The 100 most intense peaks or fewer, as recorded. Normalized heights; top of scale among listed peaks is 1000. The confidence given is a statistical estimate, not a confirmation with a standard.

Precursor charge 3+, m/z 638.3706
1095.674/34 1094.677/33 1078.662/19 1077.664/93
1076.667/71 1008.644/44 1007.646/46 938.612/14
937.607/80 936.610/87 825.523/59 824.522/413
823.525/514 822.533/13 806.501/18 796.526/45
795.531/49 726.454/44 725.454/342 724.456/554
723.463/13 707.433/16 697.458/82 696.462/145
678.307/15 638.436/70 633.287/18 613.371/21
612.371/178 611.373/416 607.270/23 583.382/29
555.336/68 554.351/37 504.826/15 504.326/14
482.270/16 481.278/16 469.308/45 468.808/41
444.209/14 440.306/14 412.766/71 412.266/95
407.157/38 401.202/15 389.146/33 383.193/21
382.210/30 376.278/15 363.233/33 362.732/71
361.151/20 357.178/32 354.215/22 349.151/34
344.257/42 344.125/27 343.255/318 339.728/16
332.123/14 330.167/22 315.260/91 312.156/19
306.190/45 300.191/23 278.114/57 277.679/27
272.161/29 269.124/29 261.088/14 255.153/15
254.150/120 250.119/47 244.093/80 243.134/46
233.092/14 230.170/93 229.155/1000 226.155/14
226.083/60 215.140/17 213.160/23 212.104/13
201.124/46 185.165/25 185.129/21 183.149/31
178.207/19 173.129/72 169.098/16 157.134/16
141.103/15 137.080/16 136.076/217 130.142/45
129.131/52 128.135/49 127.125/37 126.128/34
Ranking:
#1 (tmt)-LPNGLVIASLENYAPL (prob. 99%)
Mods: a TMT 6/10/11-plex tag on the N-terminus
Error: +1.4 ppm
Intensity explained: 85%
Bonds covered: 11 of 15
Stretches of unproven order: L10-Y13, P15-L16
Fragment assignments: 229.155 -> y2, 724.456 -> b5, 823.525 -> b6, 611.373 -> b4, 824.522 -> b6 M+1, 725.454 -> b5 M+1, 343.255 -> b1, 136.076 -> imm(Y), 612.371 -> b4 M+1, 696.462 -> a5, 254.150 -> int(IAS-18), 1077.664 -> b9-18 M+1, 230.170 -> whole tag, 315.260 -> a1, 936.610 -> b7, 244.093 -> int(EN), 937.607 -> b7 M+1, 173.129 -> int(SL-28), 1076.667 -> b9-18, 226.083 -> int(EN-18), 825.523 -> b6 M+2, 278.114 -> int(NY), 129.131 -> tag reporter, 128.135 -> tag reporter, 795.531 -> a6, 250.119 -> int(NY-28), 201.124 -> int(SL), 243.134 -> int(LE), 1007.646 -> b8, 130.142 -> tag reporter, 1008.644 -> b8 M+1, 726.454 -> b5 M+2, 344.257 -> b1 M+1, 407.157 -> int(ENY), 554.351 -> b3, 127.125 -> tag reporter, 126.128 -> tag reporter, 349.151 -> int(NYA), 1095.674 -> b9 M+1, 389.146 -> int(ENY-18), 1094.677 -> b9, 357.178 -> int(LEN), 382.210 -> int(PNGL), 269.124 -> int(PNG), 272.161 -> int(IAS), 185.165 -> int(LV-28), 300.191 -> y3, 213.160 -> int(LV), 330.167 -> int(SLE), 613.371 -> b4 M+2, 185.129 -> int(IA), 312.156 -> int(SLE-18), 1078.662 -> b9-18 M+2, 806.501 -> b6-17, 215.140 -> int(LE-28), 481.278 -> int(PNGLV), 707.433 -> b5-17, 169.098 -> int(AP), 137.080 -> imm(Y) M+1, 157.134 -> int(IA-28), 255.153 -> int(IAS-18) M+1, 141.103 -> int(AP-28), 401.202 -> int(ASLE), 440.306 -> b2, 444.209 -> int(SLEN), 938.612 -> b7 M+2, 212.104 -> int(PN)

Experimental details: The sample is from Mus musculus. Peptides were produced with trypsin as the protease. Precursors were fragmented using HCD; instrument: LTQ Orbitrap Elite.